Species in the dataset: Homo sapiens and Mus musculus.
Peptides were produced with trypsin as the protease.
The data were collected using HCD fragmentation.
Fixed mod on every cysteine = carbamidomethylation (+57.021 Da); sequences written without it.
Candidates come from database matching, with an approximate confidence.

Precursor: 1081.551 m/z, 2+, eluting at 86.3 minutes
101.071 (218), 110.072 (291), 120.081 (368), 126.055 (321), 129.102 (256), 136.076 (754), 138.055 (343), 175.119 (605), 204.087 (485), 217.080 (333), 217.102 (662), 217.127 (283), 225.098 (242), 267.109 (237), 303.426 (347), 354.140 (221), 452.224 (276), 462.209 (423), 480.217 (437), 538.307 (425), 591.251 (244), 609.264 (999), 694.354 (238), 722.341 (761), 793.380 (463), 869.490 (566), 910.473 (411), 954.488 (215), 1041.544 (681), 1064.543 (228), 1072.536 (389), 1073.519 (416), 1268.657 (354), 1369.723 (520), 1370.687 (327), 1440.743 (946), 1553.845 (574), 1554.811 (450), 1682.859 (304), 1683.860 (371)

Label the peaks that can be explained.
175.12 y1, 538.31 y4, 869.49 y7, 1041.54 y9, 1268.66 y11, 1369.72 y12, 1440.74 y13, 1553.85 y14, 1682.86 y15, 910.47 y16^2, 480.22 b5, 609.26 b6, 722.34 b7, 793.38 b8, 462.21 b5-H2O, 591.25 b6-H2O, 452.22 a5, 694.35 a7, 1072.54 parent-H2O^2, 225.10 SH internal, 267.11 HE internal, 354.14 SHE internal, 110.07 Imm-H, 120.08 Imm-F, 136.08 Imm-Y, 1683.86 y15 M+1

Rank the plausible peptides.
SPASHEIATNLGDFAISLYR
Chance of being right: 0.99

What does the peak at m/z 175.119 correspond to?
m/z 175.119 is labelled y1, which refers to the last residue (R), charge 1+.